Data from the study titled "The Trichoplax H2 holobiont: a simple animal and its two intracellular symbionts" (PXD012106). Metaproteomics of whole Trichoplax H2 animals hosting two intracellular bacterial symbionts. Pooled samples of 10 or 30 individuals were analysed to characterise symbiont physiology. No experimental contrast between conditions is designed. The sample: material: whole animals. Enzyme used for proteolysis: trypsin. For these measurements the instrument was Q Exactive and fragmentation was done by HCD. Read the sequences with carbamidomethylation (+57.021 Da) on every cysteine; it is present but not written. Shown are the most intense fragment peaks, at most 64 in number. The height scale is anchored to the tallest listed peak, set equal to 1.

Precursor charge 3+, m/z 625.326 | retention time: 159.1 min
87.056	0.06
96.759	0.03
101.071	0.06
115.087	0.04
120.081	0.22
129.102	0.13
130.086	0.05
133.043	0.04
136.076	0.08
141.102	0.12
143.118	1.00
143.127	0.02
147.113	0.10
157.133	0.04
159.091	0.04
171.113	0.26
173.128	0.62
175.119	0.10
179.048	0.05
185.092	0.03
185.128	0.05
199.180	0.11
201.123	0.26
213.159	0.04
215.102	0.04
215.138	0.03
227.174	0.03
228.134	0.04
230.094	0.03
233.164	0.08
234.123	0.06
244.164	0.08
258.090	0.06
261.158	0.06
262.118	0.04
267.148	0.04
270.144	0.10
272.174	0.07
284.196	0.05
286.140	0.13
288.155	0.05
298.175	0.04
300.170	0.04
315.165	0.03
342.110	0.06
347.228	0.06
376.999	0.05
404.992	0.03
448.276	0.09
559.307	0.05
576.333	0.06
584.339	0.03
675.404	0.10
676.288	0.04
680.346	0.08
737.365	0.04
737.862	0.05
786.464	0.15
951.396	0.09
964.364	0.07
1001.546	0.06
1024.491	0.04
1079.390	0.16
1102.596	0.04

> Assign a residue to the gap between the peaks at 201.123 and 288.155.
The residue mass of serine (S) is 87.032, which matches the gap of 87.032.

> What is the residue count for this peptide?
16 residues.

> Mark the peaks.
imm(N): 87.056
imm(Q): 101.071
imm(C(cam)): 133.043
a2: 173.128
y1: 175.119
b2: 201.123
b3-18: 270.144
b3: 288.155
internal SIN: 315.165
y11^2: 680.346
y12^2: 737.365
y12^2 iso1: 737.862
y6: 786.464
y8: 1001.546
y9: 1102.596

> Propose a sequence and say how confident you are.
SLSINPCTSQPCILKR (secure, 98%)

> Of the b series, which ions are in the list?
b2 and b3.

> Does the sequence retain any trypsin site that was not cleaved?
1, on the C-terminal side of K15.

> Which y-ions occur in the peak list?
y1, y6, y8, y9, y11 and y12.